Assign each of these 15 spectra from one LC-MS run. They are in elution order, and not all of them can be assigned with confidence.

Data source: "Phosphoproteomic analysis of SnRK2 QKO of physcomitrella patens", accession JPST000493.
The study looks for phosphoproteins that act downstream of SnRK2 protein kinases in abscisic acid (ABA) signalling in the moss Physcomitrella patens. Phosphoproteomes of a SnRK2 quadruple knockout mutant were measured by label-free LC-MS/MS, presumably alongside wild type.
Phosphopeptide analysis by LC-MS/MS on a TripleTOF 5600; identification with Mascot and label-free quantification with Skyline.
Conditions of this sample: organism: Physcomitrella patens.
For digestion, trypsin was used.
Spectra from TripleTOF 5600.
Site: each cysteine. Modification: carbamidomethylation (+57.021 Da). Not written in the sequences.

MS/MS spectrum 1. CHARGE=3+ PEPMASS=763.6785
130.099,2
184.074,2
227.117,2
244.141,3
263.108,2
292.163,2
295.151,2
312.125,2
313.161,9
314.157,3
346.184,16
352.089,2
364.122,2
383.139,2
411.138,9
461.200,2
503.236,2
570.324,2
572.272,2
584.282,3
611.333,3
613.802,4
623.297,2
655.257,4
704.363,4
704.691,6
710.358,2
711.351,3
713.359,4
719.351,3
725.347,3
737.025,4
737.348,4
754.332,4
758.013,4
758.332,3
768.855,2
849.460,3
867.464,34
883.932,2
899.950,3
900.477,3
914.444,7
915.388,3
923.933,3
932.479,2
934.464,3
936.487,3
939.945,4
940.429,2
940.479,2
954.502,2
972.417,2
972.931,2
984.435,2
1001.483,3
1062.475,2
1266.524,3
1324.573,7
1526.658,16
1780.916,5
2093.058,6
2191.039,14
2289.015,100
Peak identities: y3 346.184, y8 867.464, y17²⁺ 939.945, b2 244.141, b3 411.138, b5 655.257, b6 754.332, b17²⁺ 972.417, y8-H2O 849.460, y9-H3PO4 936.487, y14-H3PO4²⁺ 719.351, y17-H3PO4 1780.916, b2-NH3 227.117, b3-H3PO4 313.161, b9-H3PO4 914.444, b10-H3PO4 1001.483, b12-H3PO4 1324.573, a3 383.139, parent-NH3³⁺ 758.013, parent 2289.015
Candidate peptides:
1. SRS[+79.9663]PFVSNGSRS[+79.9663]PPLVDGNR - medium, 75%
2. SRS[+79.9663]PFVSNGS[+79.9663]RSPPLVDGNR - very low, 10%
These differ only in where the modification sits.
Observed mass: 2288.014 Da

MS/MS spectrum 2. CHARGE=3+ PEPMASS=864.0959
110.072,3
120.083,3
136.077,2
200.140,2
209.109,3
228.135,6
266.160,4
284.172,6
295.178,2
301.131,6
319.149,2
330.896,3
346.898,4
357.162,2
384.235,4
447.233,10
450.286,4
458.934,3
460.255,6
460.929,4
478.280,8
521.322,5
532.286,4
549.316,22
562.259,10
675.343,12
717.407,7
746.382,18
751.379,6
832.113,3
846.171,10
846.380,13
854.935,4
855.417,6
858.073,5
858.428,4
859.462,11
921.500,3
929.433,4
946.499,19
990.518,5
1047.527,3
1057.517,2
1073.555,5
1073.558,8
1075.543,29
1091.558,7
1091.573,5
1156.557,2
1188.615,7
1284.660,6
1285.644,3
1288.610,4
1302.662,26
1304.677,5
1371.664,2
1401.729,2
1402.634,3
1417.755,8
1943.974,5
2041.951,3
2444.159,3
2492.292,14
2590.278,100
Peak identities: y2 284.172, y3 447.233, y4 562.259, y5 675.343, y6 746.382, y7 859.462, y8 946.499, y9 1075.543, y10 1188.615, y11 1302.662, y12 1401.729, y18 2041.951, b2 228.135, b4 478.280, b5 549.316, b7 717.407, b9 921.500, b12 1288.610, b13 1402.634, b22 2444.159, y9-H2O 1057.517, y11-H2O 1284.660, y11-NH3 1285.644, y18-H3PO4 1943.974, b5-NH3 532.286, b5-H2O²⁺ 266.160, b10-H3PO4 990.518, b11-H3PO4 1091.558, b13-H3PO4 1304.677, b14-H3PO4 1417.755, a2 200.140, a5 521.322, parent-NH3³⁺ 858.428, parent 2590.278, internal YH 301.131, imm(H) 110.072, imm(F) 120.083, imm(Y) 136.077
Candidate peptides:
1. LNIHAPAFGS[+79.9663]TVNLESLALDYHK - fairly high, 95%
Bond coverage: 17 of 22
Observed mass: 2589.266 Da

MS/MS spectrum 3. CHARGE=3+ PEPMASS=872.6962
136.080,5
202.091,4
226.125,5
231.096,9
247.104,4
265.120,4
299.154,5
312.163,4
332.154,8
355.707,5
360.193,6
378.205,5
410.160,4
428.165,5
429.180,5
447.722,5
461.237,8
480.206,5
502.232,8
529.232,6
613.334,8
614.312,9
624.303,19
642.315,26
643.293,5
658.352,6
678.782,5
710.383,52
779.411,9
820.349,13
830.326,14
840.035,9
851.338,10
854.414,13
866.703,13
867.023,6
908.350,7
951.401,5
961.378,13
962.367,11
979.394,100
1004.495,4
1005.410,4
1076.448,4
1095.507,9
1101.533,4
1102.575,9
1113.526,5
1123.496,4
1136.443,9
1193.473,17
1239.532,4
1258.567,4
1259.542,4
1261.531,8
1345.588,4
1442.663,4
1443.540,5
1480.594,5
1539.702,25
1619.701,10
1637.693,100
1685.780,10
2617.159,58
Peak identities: y7 613.334, y8 710.383, y12 1136.443, y13 1193.473, y14²⁺ 678.782, y17 1637.693, b9 851.338, b10 908.350, b11 979.394, b12 1076.448, b16 1480.594, y9-H3PO4 779.411, y10-H3PO4²⁺ 447.722, y13-H3PO4 1095.507, y14-H3PO4 1258.567, y15-H3PO4 1345.588, y16-H3PO4 1442.663, y17-H3PO4 1539.702, y17-H2O 1619.701, b11-H2O 961.378, b11-NH3 962.367, a11 951.401, parent-H3PO4³⁺ 840.035, parent-H2O³⁺ 866.703, parent-NH3³⁺ 867.023, internal PPSYG 502.232
Candidate peptides:
1. MYQGGAGGEGAPPSYGGSDS[+79.9663]PPSGAGPK - fairly high, 85%
Bond coverage: 9 of 27
Observed mass: 2615.067 Da

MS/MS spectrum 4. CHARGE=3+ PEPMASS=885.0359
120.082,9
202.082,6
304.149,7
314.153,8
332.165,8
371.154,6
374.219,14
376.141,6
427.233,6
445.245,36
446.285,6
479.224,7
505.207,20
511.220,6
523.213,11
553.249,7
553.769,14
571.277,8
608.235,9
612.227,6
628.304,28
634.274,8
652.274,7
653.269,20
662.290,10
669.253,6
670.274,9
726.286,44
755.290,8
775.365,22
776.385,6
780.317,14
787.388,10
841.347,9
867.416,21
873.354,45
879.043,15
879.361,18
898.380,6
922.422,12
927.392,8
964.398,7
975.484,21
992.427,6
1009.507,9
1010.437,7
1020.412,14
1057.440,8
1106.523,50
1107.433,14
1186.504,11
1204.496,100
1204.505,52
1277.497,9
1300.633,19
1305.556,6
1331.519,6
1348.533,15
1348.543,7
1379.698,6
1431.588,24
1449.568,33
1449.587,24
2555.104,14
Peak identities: y5 445.245, y6 612.227, y7 669.253, y8 726.286, y9 873.354, y10 1020.412, y11 1107.433, y12 1204.505, y13 1305.556, y13²⁺ 653.269, y20²⁺ 992.427, b2 202.082, b4 376.141, b5 523.213, b6 670.274, b8 841.347, b12 1277.497, b13 1348.543, b14 1449.587, y5-H2O 427.233, y7-H3PO4 571.277, y8-H3PO4 628.304, y9-H3PO4 775.365, y12-H3PO4 1106.523, y12-H2O 1186.504, y12-H3PO4²⁺ 553.769, y18-NH3²⁺ 898.380, y21-NH3²⁺ 1057.440, b5-H2O 505.207, b6-H2O 652.274, b13-NH3 1331.519, b14-H2O 1431.588, parent-H2O³⁺ 879.043, parent-NH3³⁺ 879.361, internal PSFF 479.224, imm(F) 120.082
Candidate peptides:
1. NSSSFFGNSSFDATPSFFGGS[+79.9663]PGGSK - high, 98%
Bond coverage: 15 of 25
Observed mass: 2652.086 Da

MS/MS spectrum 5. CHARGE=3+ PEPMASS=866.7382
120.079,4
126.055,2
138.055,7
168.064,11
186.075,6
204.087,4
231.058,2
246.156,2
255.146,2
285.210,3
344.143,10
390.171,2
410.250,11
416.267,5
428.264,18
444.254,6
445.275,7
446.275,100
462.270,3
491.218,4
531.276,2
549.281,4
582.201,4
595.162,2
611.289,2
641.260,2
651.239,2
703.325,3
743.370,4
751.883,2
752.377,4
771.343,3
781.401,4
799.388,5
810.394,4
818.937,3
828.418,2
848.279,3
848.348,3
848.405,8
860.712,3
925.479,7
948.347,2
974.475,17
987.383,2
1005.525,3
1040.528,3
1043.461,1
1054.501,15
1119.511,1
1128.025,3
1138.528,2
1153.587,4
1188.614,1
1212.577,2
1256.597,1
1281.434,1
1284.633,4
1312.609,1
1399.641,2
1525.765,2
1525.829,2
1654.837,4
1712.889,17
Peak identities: y4 549.281, y17²⁺ 974.475, y18²⁺ 1054.501, y19²⁺ 1128.025, b2 231.058, b3 344.143, b4 491.218, b5 651.239, y9-H3PO4 1040.528, y11-H3PO4 1284.633, y14-H3PO4 1525.765, y17-H3PO4²⁺ 925.479, y18-H3PO4²⁺ 1005.525, y19-NH3²⁺ 1119.511, imm(F) 120.079
Candidate peptides:
1. DDLFCPVQGAIMITAS[+79.9663]HLPYNR - medium, 65%
2. DDLFCPVQGAIMIT[+79.9663]ASHLPYNR - very low, 25%
These differ only in where the modification sits.
Observed mass: 2597.193 Da

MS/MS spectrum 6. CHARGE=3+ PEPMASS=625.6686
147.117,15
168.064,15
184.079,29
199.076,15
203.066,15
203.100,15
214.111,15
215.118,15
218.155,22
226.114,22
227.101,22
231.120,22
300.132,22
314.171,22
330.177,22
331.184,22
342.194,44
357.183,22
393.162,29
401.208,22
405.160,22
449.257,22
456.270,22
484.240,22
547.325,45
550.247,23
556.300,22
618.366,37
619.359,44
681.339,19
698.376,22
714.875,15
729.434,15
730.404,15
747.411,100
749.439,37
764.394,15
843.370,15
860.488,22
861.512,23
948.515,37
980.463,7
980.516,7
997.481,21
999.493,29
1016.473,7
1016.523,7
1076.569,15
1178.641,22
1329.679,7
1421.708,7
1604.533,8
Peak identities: y5 547.325, y6 618.366, y7 747.411, y8 860.488, y10 1076.569, b7 698.376, b10-H2O 997.481, internal IEA 314.171
Candidate peptides:
1. VNQIGSVTESIEAVVMAK - fairly high, 90%
Bond coverage: 6 of 17
Observed mass: 1873.984 Da

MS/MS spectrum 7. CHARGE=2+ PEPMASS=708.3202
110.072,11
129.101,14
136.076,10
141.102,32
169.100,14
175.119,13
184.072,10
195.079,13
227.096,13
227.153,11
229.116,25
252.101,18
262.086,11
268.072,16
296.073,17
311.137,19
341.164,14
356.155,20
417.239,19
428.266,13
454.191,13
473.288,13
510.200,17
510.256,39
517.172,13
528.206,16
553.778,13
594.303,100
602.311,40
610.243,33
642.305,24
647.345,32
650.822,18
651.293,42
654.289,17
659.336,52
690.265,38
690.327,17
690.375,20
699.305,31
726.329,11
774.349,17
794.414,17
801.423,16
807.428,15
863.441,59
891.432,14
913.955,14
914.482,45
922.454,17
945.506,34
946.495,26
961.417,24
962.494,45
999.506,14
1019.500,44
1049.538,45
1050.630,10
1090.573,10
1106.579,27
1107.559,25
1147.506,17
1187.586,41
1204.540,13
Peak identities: y1 175.119, y6 647.345, y7 794.414, y8 961.417, y10 1147.506, y11 1204.540, y12²⁺ 651.293, b4 356.155, y4-H2O 428.266, y8-H3PO4 863.441, y9-H3PO4 962.494, y10-H3PO4 1049.538, y11-H3PO4²⁺ 553.778, y12-H3PO4²⁺ 602.311, b2-NH3 195.079, b3-NH3 252.101, parent-H3PO4²⁺ 659.336, parent-H2O²⁺ 699.305
Candidate peptides:
1. NPGSVS[+79.9663]FNSLASR - high, 98%
Bond coverage: 8 of 12
Observed mass: 1414.626 Da

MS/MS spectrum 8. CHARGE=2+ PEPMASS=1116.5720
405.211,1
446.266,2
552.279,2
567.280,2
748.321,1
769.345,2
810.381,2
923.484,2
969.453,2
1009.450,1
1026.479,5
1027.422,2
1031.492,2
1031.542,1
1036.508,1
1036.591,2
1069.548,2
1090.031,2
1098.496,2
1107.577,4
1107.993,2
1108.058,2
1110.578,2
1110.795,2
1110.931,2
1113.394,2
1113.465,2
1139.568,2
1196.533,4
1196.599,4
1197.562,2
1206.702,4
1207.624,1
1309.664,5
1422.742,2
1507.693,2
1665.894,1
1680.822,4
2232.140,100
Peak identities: y4 567.280, y6 769.345, y8 969.453, y9 1026.479, y10 1139.568, y11 1196.599, y12 1309.664, y13 1422.742, y15 1680.822, b9 923.484, b17 1665.894, y9-NH3 1009.450, parent-H2O²⁺ 1107.577, parent-NH3²⁺ 1108.058, parent 2232.140
Candidate peptides:
1. LGPNGIEEILGLGSLSDYEQK - fairly high, 90%
Bond coverage: 9 of 20
Observed mass: 2231.129 Da

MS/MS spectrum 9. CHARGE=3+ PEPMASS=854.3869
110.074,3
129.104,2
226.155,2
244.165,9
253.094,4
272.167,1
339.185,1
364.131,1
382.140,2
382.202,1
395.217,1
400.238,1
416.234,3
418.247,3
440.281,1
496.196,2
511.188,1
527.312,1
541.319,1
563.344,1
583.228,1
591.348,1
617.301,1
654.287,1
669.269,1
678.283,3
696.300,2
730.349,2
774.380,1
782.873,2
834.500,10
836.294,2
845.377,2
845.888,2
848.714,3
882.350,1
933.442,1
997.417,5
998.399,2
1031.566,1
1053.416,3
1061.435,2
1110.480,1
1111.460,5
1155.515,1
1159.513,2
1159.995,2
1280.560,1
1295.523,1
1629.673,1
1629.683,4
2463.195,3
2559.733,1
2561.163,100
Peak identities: y2 244.165, y4 440.281, y5 527.312, y8 834.500, y14²⁺ 782.873, y16²⁺ 933.442, b2 253.094, b3 382.140, b6 696.300, b8 997.417, b9 1111.460, b11 1295.523, b18²⁺ 1061.435, b20²⁺ 1159.513, y1-H2O 129.104, y2-H2O 226.155, y14-NH3²⁺ 774.380, b3-H2O 364.131, b6-H2O 678.283, b14-H3PO4 1629.673, parent-NH3³⁺ 848.714, parent 2561.163, internal PPLSPV 591.348, imm(H) 110.074
Candidate peptides:
1. HDENSLWDNPSHQS[+79.9663]PPLSPVPK - fairly high, 85%
Bond coverage: 10 of 21
Observed mass: 2560.139 Da

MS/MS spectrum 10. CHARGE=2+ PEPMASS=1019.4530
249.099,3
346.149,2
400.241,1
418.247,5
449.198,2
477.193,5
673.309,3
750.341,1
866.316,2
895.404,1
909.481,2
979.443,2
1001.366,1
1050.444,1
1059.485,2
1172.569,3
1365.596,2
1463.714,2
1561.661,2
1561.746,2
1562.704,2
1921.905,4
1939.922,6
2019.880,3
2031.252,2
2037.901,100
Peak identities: y8 866.316, y10 1050.444, y13 1365.596, y17²⁺ 895.404, b2 249.099, b3 346.149, b4 477.193, b6 673.309, b10 1059.485, b11 1172.569, y15-H3PO4 1463.714, a4 449.198, parent 2037.901
Candidate peptides:
1. [-17.0265]-QHPMPVSVEAIGSSSS[+79.9663]SFK - very low, 20%
2. [-17.0265]-QHPMPVSVEAIGSSSSS[+79.9663]FK - very low, 20%
3. [-17.0265]-QHPMPVSVEAIGSSS[+79.9663]SSFK - very low, 15%
4. [-17.0265]-QHPMPVSVEAIGSS[+79.9663]SSSFK - very low, 15%
These differ only in where the modification sits.
Observed mass: 2036.891 Da

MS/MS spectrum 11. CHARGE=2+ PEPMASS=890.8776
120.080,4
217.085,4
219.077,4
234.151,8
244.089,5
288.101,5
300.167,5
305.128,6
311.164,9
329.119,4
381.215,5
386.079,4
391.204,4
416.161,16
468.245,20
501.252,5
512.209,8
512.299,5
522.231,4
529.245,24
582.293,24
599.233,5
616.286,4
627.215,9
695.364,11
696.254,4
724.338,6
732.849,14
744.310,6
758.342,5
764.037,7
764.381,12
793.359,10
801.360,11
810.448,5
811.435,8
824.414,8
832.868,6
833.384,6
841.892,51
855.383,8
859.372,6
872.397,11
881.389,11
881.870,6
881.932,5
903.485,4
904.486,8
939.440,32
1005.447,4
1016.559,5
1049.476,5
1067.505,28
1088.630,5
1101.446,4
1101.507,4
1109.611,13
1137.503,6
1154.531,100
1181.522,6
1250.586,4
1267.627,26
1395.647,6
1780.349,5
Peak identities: y3 381.215, y4 468.245, y5 582.293, y6 695.364, y7 824.414, y8 939.440, y9 1067.505, y10 1154.531, y11 1267.627, b2 219.077, b3 386.079, b5 627.215, y9-H2O 1049.476, y10-NH3 1137.503, y11-NH3 1250.586, y13-H3PO4²⁺ 732.849, b3-H3PO4 288.101, b4-H3PO4 416.161, b5-H3PO4 529.245, b6-H3PO4 616.286, b6-H2O 696.254, b8-H3PO4 859.372, b10-H3PO4 1101.507, parent-H3PO4²⁺ 841.892, parent-H2O²⁺ 881.870, imm(F) 120.080
Candidate peptides:
1. SMS[+79.9663]QLSQDEINSFSK - fairly high, 95%
Bond coverage: 11 of 14
Observed mass: 1779.741 Da

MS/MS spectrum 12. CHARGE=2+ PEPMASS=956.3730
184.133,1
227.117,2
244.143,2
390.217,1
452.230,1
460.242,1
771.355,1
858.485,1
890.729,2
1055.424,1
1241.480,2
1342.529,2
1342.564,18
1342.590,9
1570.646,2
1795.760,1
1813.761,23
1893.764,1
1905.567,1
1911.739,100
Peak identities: y4 452.230, y9 1055.424, y11 1241.480, b2 244.143, y14-H3PO4 1570.646, b2-NH3 227.117, parent 1911.739
Candidate peptides:
1. SRPS[+79.9663]YGEEESEEGGYR - medium, 80%
2. SRPSY[+79.9663]GEEESEEGGYR - very low, 5%
These differ only in where the modification sits.
Observed mass: 1910.731 Da

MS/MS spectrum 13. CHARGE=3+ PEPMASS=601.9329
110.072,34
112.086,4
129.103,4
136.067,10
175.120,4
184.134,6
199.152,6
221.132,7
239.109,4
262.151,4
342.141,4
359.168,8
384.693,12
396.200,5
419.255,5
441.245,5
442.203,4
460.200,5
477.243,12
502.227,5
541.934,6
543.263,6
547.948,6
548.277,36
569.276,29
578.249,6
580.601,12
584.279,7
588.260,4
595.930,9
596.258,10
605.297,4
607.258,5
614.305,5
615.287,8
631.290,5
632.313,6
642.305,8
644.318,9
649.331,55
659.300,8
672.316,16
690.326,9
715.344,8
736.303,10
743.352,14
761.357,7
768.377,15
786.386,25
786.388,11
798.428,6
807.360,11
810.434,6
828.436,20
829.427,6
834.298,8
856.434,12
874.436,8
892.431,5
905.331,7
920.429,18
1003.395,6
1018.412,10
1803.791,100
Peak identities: y1 175.120, y2 262.151, y4 477.243, y5 548.277, y6 649.331, y7 786.386, b6 834.298, b7 905.331, b8 1018.412, b9²⁺ 578.249, y3-NH3 359.168, y6-NH3 632.313, y7-H2O 768.377, y7-H2O²⁺ 384.693, b4-H3PO4 460.200, b5-H3PO4 607.258, b6-H3PO4 736.303, b7-H3PO4 807.360, b8-H3PO4 920.429, b11-H3PO4²⁺ 615.287, parent-H3PO4³⁺ 569.276, parent-CH4SO³⁺ 580.601, parent-H2O³⁺ 595.930, parent-NH3³⁺ 596.258, parent 1803.791, imm(H) 110.072, imm(R-NH3) 112.086
Candidate peptides:
1. RM[+15.9949]SS[+79.9663]FEALHTATNSR - low, 55%
2. RM[+15.9949]S[+79.9663]SFEALHTATNSR - low, 40%
These differ only in where the modification sits.
Observed mass: 1802.777 Da

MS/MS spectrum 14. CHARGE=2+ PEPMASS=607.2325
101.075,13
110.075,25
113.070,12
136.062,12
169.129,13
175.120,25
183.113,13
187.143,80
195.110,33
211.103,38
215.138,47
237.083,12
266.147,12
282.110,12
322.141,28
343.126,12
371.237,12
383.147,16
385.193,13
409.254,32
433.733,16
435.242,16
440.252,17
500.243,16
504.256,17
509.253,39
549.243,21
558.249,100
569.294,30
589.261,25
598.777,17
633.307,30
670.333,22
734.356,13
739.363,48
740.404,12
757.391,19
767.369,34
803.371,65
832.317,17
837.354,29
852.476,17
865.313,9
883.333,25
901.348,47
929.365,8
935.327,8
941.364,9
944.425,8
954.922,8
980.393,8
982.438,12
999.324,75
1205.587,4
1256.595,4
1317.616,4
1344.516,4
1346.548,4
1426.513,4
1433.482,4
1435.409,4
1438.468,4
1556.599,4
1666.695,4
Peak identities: y1 175.120, y3 435.242, y6 832.317, y7 999.324, b2 215.138, y3-CH4SO 371.237, y4-H3PO4 504.256, y5-H3PO4 633.307, y6-H3PO4 734.356, y7-H3PO4 901.348, y7-CH4SO 935.327, b8-H3PO4 941.364, a2 187.143, parent-H3PO4²⁺ 558.249
Candidate peptides:
1. TLS[+79.9663]TES[+79.9663]LM[+15.9949]R - fairly high, 95%
Bond coverage: 4 of 8
Observed mass: 1212.450 Da

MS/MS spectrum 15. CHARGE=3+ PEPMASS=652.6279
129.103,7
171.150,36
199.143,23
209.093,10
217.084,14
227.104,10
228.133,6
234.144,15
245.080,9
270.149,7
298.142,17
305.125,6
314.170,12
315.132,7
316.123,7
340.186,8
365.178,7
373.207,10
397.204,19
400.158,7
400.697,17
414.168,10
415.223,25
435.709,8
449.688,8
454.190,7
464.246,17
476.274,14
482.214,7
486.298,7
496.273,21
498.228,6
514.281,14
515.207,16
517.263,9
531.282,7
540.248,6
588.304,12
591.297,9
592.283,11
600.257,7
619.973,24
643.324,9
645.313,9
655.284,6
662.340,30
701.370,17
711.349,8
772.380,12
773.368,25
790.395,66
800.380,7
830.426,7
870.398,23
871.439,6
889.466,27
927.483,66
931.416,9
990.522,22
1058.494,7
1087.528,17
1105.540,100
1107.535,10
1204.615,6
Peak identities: y3 373.207, y5 517.263, y6 588.304, y7 701.370, y8 830.426, y9 927.483, y9²⁺ 464.246, b7²⁺ 414.168, b8²⁺ 449.688, b9²⁺ 515.207, y1-H2O 129.103, b3-H3PO4 270.149, b6-H3PO4 592.283, b7-H3PO4²⁺ 365.178, b8-H3PO4 800.380, b8-H3PO4²⁺ 400.697, b9-H3PO4 931.416, parent-H3PO4³⁺ 619.973, internal ELA 314.170, internal PEL 340.186
Candidate peptides:
1. T[+79.9663]VSHGQHAMPELAGSPEK - low, 55%
2. TVS[+79.9663]HGQHAMPELAGSPEK - low, 40%
These differ only in where the modification sits.
Observed mass: 1954.862 Da